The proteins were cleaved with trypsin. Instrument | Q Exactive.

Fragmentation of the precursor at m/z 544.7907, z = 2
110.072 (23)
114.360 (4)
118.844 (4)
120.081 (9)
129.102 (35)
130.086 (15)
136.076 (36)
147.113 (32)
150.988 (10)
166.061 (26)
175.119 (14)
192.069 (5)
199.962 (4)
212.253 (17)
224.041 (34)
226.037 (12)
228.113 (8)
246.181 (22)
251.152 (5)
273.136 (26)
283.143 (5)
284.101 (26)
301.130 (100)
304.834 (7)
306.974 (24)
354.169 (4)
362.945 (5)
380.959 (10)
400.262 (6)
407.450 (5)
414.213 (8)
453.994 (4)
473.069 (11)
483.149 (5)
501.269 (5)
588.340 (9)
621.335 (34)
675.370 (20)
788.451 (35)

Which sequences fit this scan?
YHLSGEGVVK (confidence 0.99)

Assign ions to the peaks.
147.113 is y1; 246.181 is y2; 588.340 is y6; 675.370 is y7; 788.451 is y8; 301.130 is b2; 414.213 is b3; 129.102 is y1-H2O; 130.086 is y1-NH3; 273.136 is a2; 251.152 is HL internal; 110.072 is imm H; 136.076 is imm Y

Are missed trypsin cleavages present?
Count: 0.

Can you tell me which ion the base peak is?
The peak at m/z 301.130 is b2: the first 2 residues (YH), charge 1+.

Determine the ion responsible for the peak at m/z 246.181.
The ion observed at m/z 246.181 is y2. It represents the last 2 residues (VK), charge 1+.

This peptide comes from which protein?
Enolase (eno, P37869), residues 256 to 265.